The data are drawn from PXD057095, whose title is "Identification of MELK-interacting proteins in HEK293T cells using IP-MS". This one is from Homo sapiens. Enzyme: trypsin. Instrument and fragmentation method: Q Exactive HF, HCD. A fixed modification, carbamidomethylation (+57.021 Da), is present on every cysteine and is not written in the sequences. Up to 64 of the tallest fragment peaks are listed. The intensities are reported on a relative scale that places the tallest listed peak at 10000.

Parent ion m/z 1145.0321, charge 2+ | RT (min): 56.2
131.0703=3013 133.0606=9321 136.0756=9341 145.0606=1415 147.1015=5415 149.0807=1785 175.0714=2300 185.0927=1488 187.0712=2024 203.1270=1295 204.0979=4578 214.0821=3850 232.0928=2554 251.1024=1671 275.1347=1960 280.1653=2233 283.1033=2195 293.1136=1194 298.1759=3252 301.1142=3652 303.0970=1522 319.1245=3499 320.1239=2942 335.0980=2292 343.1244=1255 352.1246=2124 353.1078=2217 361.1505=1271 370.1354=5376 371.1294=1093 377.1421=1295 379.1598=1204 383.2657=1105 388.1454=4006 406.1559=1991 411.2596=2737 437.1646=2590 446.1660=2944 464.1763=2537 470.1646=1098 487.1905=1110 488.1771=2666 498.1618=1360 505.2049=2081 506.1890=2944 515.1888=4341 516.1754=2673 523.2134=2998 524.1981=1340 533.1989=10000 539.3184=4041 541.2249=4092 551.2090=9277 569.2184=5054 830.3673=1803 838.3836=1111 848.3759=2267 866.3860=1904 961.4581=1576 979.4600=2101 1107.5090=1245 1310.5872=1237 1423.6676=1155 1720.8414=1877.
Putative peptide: not identified
Neutral mass: 2288.050 Da